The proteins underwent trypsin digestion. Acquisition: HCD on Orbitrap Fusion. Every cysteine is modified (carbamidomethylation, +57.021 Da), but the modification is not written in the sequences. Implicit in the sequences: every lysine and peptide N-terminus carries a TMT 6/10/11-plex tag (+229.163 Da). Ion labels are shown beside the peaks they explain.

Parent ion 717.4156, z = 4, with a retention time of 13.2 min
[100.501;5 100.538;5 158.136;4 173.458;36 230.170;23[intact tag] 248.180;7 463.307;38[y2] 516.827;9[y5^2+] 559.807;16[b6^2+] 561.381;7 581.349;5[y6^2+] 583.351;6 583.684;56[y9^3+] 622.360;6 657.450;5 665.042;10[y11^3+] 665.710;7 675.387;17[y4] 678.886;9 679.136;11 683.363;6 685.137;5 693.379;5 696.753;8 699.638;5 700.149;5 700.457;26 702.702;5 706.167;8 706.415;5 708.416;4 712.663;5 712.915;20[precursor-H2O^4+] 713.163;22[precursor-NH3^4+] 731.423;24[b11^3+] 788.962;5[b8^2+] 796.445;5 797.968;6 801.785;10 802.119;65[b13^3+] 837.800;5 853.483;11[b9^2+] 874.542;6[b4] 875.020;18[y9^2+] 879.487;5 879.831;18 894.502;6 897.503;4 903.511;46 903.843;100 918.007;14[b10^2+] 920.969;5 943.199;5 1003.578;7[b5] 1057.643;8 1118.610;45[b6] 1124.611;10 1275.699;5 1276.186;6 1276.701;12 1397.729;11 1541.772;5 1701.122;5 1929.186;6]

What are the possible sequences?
{"AKSEEN(+0.98)TKEEKPDSK": "99%"}

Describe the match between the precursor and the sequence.
Calc. m/z 717.4150, error +0.8 ppm.

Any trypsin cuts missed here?
Yes: after K2 and K8 (2 in all).